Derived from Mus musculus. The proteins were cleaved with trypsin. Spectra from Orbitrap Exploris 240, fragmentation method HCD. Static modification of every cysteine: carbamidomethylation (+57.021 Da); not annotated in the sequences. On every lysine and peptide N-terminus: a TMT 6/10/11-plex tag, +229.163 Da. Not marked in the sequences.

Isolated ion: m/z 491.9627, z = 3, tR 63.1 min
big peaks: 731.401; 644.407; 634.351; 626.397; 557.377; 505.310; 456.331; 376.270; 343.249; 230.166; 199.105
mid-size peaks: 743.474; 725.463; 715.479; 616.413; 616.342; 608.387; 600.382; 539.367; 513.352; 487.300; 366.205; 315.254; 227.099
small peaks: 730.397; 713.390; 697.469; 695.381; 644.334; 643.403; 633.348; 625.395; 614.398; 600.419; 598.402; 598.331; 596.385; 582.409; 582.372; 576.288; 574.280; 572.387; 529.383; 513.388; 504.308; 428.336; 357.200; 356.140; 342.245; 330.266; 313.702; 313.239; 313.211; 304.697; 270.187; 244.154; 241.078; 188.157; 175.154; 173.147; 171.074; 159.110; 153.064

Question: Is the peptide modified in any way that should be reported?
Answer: No, none to report.

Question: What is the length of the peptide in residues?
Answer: Number of residues: 9.

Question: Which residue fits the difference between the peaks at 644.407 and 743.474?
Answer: The step is 99.067; valine (V) has residue mass 99.068 and matches it.

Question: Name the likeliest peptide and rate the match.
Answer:
1) LLTSVPEEK | high

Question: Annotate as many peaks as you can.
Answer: 199.105 PE-CO internal, 227.099 PE internal, 230.166 cleaved tag, 244.154 y2-H2O++, 315.254 a1+, 343.249 b1+, 356.140 PEE internal, 357.200 y4-H2O++, 366.205 y4++, 376.270 y1+, 428.336 a2+, 456.331 b2+, 487.300 y2-H2O+, 505.310 y2+, 529.383 a3+, 539.367 b3-H2O+, 557.377 b3+, 616.342 y3-H2O+, 616.413 a4+, 626.397 b4-H2O+, 634.351 y3+, 644.407 b4+, 713.390 y4-H2O+, 715.479 a5+, 725.463 b5-H2O+, 731.401 y4+, 743.474 b5+

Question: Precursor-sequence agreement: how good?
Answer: m/z calculated: 491.9691. Resulting error: -13.1 ppm.

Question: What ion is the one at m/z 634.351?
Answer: m/z 634.351 is labelled y3+, which refers to the last 3 residues (EEK), charge 1+.

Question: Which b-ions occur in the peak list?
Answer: b1, b2, b3, b4 and b5.

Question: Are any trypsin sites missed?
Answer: Zero missed sites.